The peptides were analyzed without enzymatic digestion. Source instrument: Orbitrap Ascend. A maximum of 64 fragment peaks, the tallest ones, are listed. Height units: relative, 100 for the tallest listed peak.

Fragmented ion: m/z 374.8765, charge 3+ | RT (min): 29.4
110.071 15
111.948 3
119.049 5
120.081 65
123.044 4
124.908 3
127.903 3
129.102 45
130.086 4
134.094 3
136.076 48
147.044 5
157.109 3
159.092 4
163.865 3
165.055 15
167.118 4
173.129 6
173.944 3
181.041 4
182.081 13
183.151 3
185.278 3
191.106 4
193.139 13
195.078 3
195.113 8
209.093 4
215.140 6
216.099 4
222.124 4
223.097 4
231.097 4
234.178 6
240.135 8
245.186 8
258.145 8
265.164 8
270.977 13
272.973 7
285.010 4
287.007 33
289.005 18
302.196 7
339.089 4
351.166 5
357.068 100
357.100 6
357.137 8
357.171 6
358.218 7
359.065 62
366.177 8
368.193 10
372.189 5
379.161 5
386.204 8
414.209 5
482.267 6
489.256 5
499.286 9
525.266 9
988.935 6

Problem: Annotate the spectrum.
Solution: 136.08 [imm(Y)], 182.08 [y1], 368.19 [b3-18], 525.27 [y4], 499.29 [b4], 386.20 [b3], 240.14 [b2-18], 258.15 [b2], 379.16 [y3-18]

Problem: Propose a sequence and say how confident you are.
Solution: KEQLVKNTY
Reliability: 99%

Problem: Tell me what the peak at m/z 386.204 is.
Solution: The ion b3 gives the peak at m/z 386.204; it corresponds to the first 3 residues (KEQ), charge 1+.

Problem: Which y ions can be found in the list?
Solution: y1 and y4.